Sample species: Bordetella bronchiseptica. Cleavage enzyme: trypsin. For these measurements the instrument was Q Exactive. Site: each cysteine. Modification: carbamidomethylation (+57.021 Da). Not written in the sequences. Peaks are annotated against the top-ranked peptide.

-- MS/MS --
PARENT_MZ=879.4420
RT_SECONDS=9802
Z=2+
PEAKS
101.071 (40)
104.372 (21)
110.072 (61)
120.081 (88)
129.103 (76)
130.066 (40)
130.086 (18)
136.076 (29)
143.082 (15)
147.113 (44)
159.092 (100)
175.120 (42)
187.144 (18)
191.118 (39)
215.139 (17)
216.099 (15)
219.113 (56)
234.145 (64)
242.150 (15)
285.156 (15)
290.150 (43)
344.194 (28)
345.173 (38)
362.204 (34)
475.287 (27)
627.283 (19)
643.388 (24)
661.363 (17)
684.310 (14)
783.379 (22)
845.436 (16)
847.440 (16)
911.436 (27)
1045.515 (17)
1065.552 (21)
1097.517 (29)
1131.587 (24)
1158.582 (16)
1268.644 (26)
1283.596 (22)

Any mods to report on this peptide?
The answer is no.

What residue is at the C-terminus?
Lysine, symbol K.

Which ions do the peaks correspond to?
147.113 y1 +K | 234.145 y2 +S | 362.204 y3 +Q | 475.287 y4 +L | 661.363 y5 +W | 847.440 y6 +W | 1131.587 y9 +GVQ | 1268.644 y10 +H | 219.113 b2 +AF | 290.150 b3 +A | 627.283 b6 +AEH | 684.310 b7 +G | 783.379 b8 +V | 911.436 b9 +Q | 1097.517 b10 +W | 1283.596 b11 +W | 129.103 y1-H2O | 130.086 y1-NH3 | 344.194 y3-H2O | 345.173 y3-NH3 | 191.118 a2 | 143.082 internal AA | 216.099 internal QS | 242.150 internal LQ | 285.156 internal GVQ | 101.071 Q immonium | 110.072 H immonium | 120.081 F immonium | 159.092 W immonium

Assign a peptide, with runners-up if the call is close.
AFAAEHGVQWWLQSK (99%)